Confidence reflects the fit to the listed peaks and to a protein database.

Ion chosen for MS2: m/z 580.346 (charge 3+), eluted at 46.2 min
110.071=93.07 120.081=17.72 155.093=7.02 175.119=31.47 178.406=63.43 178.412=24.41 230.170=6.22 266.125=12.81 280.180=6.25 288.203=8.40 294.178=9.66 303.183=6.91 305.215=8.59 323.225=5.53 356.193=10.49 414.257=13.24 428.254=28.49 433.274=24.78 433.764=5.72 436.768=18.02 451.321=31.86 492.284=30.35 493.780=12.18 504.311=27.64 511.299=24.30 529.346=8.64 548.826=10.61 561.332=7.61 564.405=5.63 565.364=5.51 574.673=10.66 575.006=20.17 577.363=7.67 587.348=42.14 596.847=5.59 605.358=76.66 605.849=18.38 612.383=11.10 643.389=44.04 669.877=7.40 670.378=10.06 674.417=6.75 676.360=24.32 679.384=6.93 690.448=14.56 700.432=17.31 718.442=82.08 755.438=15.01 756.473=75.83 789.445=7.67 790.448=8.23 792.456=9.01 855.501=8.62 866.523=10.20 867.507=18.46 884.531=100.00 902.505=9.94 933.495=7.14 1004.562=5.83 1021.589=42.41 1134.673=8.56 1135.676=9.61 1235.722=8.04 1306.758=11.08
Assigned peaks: {"y(1) +R": 175.119, "y(2) +L": 288.203, "y(4) +QI": 529.346, "y(5) +N": 643.389, "y(6) +L": 756.473, "y(7) +Q": 884.531, "y(8) +H": 1021.589, "y(8)++": 511.299, "y(9) +L": 1134.673, "y(10) +T": 1235.722, "y(11) +A": 1306.758, "b(1) +(tmtpro)-Q": 433.274, "b(2) +A": 504.311, "b(3) +T": 605.358, "b(4) +L": 718.442, "b(5) +H": 855.501, "b(5)++": 428.254, "b(6)++ +Q": 492.284, "b(7)++ +L": 548.826, "b(8)++ +N": 605.849, "b(9)++ +Q": 669.877, "y(7)-NH3": 867.507, "y(8)-NH3": 1004.562, "b(3)-H2O": 587.348, "b(4)-H2O": 700.432, "b(8)-H2O++": 596.847, "a(3)": 577.363, "a(4)": 690.448, "parent-NH3+++": 574.673, "int. HQ": 266.125, "int. QLN": 356.193, "imm(H)": 110.071, "whole tag": 305.215, "parent-NH3+++ iso1": 575.006, "b(9)++ iso1": 670.378, "y(9) iso1": 1135.676}
Suggested sequence: (tmtpro)-QATLHQLNQILR
Match confidence: 0.99
Lower-ranked matches: nothing close
Modifications: a TMTpro tag on the N-terminus
Molecular formula: C70[13C]7H132N22[15N]2O21
Calculated monoisotopic mass: 1738.0174 Da
Share of listed intensity explained: 73%
Backbone bonds with an ion: 11 of 11
Source protein: Mediator of RNA polymerase II transcription subunit 14 (MED14, O60244)
Location: 189-200
Taxon: Homo sapiens
Precursor neutral mass: 1738.016 Da
Residues whose order the peaks leave open: none

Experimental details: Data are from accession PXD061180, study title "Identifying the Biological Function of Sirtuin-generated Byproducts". Origin (species): Homo sapiens. Protein digestion was performed with trypsin. Fragmentation by HCD; spectra measured on Orbitrap Fusion Lumos.